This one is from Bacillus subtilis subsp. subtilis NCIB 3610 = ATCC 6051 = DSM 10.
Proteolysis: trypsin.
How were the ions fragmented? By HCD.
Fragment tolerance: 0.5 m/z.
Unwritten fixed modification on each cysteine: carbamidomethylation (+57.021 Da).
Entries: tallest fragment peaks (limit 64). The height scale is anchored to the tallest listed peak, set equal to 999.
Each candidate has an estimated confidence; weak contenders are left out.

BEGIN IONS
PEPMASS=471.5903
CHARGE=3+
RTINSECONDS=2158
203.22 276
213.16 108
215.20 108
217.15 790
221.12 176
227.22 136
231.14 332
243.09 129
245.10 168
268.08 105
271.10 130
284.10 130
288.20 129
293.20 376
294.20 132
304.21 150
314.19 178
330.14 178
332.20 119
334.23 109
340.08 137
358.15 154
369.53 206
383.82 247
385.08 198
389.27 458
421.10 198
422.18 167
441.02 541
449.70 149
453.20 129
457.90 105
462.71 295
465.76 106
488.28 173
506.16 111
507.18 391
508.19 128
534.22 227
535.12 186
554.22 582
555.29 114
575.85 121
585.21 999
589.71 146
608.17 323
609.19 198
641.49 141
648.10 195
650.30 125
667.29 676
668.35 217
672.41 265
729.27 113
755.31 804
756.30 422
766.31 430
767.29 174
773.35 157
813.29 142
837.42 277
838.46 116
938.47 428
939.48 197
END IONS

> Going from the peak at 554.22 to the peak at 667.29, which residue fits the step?
Observed 113.07, residue mass 113.08, matched to leucine or isoleucine (L/I).

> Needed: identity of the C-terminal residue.
It is arginine (R).

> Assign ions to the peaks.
[(217.15, "a2"), (221.12, "y3^2"), (245.10, "b2"), (304.21, "y2"), (334.23, "y5^2"), (383.82, "y6^2"), (441.02, "y3"), (465.76, "parent-H2O^3"), (534.22, "y9^2"), (554.22, "y4"), (585.21, "y10^2"), (650.30, "y11^2 or y5-NH3"), (667.29, "y5"), (668.35, "y5 M+1"), (766.31, "y6"), (767.29, "y6 M+1"), (837.42, "y7"), (838.46, "y7 M+1"), (938.47, "y8"), (939.48, "y8 M+1")]

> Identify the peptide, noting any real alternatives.
  LMTETAVLLHER, probability 0.99

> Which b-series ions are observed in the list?
b2.

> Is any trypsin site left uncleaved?
Count: 0.